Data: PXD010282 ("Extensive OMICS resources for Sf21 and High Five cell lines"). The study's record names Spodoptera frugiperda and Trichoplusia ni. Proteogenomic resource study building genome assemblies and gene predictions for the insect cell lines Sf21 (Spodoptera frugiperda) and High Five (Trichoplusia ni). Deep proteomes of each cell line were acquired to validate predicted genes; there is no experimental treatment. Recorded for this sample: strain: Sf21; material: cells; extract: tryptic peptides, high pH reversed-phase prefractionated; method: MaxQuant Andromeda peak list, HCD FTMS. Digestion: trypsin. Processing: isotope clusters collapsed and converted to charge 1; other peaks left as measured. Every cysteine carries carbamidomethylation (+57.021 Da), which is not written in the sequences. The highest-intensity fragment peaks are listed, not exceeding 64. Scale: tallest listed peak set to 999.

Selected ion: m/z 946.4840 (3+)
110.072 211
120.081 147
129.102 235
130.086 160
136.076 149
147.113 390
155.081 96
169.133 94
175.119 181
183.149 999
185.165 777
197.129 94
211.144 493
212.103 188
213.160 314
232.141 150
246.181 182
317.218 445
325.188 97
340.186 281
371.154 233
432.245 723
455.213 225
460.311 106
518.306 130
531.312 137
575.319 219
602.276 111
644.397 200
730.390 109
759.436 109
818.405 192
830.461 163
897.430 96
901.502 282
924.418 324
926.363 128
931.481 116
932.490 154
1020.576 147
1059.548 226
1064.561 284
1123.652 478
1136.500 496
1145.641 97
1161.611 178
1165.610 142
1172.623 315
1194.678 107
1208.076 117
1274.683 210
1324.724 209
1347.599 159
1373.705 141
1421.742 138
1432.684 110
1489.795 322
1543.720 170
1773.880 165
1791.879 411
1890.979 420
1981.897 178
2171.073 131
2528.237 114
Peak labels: {"a2": 185.165, "y4": 432.245, "y3": 317.218, "y1": 147.113, "y14": 1489.795, "b2": 213.160, "y10": 1064.561, "y9": 901.502, "internal PLE": 340.186, "y1-H2O": 129.102, "internal PLED": 455.213, "imm. H": 110.072, "y6": 644.397, "y2": 246.181, "b17": 1773.880, "y8": 830.461, "y1-NH3": 130.086, "imm. Y": 136.076, "imm. F": 120.081, "y11": 1165.610, "y5": 531.312, "y21": 2171.073, "y23^2": 1208.076, "y24": 2528.237, "internal PNL": 325.188}
Likeliest peptide: IVPLEDFGGAHPDPNLTYAADLVN(+0.98)AVK - high, 99%
Mods: deamidation on N24
Chemical formula: C129H197N31O41
Theoretical neutral mass: 2836.4283 Da
Matched intensity: 43%
Residues whose order the peaks leave open: I1-V2, E5-D6, F7-D13, P14-L16, A20-D21